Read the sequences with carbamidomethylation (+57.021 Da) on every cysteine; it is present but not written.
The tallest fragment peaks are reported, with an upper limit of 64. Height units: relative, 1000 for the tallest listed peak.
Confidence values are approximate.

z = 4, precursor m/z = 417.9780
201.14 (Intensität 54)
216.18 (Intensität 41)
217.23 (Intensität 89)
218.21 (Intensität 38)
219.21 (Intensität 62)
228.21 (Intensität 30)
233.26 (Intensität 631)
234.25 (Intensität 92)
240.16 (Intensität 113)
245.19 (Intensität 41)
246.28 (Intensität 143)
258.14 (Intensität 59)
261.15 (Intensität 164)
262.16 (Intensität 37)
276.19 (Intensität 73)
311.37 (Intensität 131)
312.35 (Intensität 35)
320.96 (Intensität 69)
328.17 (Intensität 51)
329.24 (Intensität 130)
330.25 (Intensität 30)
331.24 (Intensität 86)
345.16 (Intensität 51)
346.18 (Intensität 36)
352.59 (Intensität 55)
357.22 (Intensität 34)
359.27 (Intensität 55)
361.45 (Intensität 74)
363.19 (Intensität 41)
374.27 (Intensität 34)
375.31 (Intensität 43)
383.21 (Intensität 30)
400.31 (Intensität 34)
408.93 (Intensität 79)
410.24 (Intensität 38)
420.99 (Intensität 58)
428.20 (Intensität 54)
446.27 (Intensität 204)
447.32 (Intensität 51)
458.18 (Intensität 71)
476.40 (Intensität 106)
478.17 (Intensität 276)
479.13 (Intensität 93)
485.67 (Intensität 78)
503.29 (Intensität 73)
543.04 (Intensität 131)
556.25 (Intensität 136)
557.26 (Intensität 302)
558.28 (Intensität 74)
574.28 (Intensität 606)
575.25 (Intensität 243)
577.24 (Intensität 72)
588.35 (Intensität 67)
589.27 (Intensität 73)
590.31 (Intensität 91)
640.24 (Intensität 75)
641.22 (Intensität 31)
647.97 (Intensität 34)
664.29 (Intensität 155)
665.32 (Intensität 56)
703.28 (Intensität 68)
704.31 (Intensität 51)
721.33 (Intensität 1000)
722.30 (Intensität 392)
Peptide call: GSIVDIDETVHSIRK
Probability correct: 80%
Measured neutral mass: 1667.883 Da
Fragment matches:
* 240.16 = b3-H2O
* 258.14 = b3
* 329.24 = a4
* 357.22 = b4
* 476.40 = y8-H2O²⁺
* 503.29 = y4
* 543.04 = y9²⁺
* 590.31 = y10-H2O²⁺

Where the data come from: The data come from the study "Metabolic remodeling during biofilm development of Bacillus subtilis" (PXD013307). The biological material was derived from Bacillus subtilis subsp. subtilis NCIB 3610 = ATCC 6051 = DSM 10. The sample: strain: NCIB 3610; material: pellicle biofilm cells; time: 32 h. Protease used: trypsin. Fragment ions were generated by HCD. Fragment masses are of low resolution, good to about 0.5 m/z.